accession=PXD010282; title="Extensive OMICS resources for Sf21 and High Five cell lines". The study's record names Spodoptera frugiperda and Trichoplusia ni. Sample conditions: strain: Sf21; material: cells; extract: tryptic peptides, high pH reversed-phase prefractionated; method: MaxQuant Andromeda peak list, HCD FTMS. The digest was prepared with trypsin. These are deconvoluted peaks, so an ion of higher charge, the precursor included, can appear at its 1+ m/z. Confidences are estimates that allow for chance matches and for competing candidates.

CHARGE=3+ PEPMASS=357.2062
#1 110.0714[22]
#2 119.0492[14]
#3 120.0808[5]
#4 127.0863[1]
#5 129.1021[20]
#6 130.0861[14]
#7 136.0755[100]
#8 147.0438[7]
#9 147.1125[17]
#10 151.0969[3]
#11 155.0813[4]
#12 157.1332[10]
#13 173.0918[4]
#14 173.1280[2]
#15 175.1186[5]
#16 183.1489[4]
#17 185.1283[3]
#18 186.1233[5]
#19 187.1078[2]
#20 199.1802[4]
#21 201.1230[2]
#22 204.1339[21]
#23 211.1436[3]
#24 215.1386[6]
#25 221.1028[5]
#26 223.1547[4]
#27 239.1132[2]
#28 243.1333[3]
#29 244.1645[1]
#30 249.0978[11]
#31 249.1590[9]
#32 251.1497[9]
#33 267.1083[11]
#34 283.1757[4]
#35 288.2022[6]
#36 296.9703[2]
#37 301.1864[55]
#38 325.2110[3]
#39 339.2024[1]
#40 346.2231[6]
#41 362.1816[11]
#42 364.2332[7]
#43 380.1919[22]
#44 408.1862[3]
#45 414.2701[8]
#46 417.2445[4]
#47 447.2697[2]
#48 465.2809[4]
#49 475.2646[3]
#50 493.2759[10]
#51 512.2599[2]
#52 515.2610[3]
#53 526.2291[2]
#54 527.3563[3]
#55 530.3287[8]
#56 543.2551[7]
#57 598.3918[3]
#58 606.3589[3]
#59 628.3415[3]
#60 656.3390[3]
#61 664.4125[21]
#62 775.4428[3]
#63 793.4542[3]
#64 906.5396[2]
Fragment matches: y1 +K = 147.1125 | y2 +G = 204.1339 | y3 +P = 301.1864 | y3^2 = 151.0969 | y4 +I = 414.2701 | y5 +L = 527.3563 | y6 +H = 664.4125 | y7 +E = 793.4542 | y8 +L = 906.5396 | b4 = 543.2551 | b5 +L = 656.3390 | y1-18 = 129.1021 | y1-17 = 130.0861 | y2-18 = 186.1233 | y2-17 = 187.1078 | y3-18 = 283.1757 | y7-18 = 775.4428 | a2 = 249.1590 | a4 = 515.2610 | a5 = 628.3415 | PG-28 internal = 127.0863 | PG internal = 155.0813 | IP-28 internal = 183.1489 | IP internal = 211.1436 | LE-28 internal = 215.1386 | HL-28 internal = 223.1547 | EH-28 internal = 239.1132 | LE internal = 243.1333 | EH-18 internal = 249.0978 | HL internal = 251.1497 | EH internal = 267.1083 | LEH-18 internal = 362.1816 | HLI internal = 364.2332 | LEH internal = 380.1919 | LEHL internal = 493.2759 | imm. H = 110.0714 | imm. Y = 136.0755
Best match: YLEHLIPGK [confident]
Modified residues: none; Mass error: -0.0 ppm; Precursor neutral mass: 1068.597 Da; Order not shown by the fragments: none